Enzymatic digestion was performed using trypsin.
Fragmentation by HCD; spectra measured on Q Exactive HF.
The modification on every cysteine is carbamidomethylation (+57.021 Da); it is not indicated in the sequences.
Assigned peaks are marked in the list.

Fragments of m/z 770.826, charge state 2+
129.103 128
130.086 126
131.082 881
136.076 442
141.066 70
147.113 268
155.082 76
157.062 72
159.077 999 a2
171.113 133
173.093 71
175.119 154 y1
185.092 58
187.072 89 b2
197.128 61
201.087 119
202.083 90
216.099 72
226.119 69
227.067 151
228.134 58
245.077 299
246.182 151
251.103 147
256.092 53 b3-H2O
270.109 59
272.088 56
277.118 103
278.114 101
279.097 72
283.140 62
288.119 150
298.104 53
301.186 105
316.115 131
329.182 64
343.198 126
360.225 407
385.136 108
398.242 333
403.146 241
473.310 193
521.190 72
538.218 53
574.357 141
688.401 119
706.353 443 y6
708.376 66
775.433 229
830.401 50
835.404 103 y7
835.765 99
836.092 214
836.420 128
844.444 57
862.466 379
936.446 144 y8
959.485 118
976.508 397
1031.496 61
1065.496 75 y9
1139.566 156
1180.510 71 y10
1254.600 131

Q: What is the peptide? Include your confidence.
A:
* ADSSDETEPSFAER, probability 99%
Likely interfering peptide: SAEDYNSSNTLNVK, charge 2, m/z 771.36; its peaks: 147.11 is y1; 246.18 is y2; 288.12 is b3; 360.23 is y3; 403.15 is b4; 473.31 is y4; 574.36 is y5; 688.40 is y6; 775.43 is y7; 862.47 is y8; 976.51 is y9; 1139.57 is y10; 1254.60 is y11